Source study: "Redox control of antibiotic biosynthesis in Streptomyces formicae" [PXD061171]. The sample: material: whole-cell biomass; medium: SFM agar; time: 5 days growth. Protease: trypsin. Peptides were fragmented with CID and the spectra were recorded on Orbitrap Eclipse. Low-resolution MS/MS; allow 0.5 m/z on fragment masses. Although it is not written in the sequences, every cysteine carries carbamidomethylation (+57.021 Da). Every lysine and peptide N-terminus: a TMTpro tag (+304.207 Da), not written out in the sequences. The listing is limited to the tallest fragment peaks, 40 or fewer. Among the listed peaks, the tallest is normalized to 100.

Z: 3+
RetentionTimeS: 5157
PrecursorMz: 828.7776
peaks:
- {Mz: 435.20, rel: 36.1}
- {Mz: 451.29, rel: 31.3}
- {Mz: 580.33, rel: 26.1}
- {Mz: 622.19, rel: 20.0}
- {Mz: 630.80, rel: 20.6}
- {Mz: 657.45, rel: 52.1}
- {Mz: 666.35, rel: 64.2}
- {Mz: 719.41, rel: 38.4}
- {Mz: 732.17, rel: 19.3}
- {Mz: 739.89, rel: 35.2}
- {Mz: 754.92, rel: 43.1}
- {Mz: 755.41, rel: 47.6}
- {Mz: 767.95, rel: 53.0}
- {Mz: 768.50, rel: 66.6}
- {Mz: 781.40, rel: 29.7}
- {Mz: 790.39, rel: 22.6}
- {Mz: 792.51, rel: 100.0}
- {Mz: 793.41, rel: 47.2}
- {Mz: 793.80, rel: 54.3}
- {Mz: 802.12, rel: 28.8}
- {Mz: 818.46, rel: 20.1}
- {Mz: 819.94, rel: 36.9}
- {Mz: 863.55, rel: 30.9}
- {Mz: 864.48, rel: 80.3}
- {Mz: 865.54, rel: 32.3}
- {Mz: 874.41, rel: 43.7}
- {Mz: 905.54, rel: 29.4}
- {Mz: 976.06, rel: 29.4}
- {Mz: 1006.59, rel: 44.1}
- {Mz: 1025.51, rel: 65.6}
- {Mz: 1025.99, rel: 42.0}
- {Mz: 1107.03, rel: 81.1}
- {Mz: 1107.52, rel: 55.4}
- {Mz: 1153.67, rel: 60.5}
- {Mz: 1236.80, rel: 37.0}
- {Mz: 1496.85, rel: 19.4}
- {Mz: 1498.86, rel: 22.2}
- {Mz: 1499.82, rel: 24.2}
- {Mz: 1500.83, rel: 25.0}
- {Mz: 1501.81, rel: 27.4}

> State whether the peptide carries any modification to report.
No modifications to list.

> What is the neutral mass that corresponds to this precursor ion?
It comes to 2483.311 Da, via (m/z − 1.00728) × 3.

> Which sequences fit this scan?
  IASHLGFETAFTSVGQVYPR: 99%

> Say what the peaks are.
435.20 -> y3 | 719.41 -> y6 | 818.46 -> y7 | 905.54 -> y8 | 1006.59 -> y9 | 1153.67 -> y10 | 580.33 -> b8++ | 630.80 -> b9++ | 739.89 -> b11++ | 790.39 -> b12++ | 976.06 -> b16++ | 1025.51 -> b17++ | 1107.03 -> b18++ | 781.40 -> b12-H2O++ | 666.35 -> b10++ or y18+++

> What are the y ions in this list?
y3, y6, y7, y8, y9 and y10.

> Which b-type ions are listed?
b8, b9, b11, b12, b16, b17 and b18.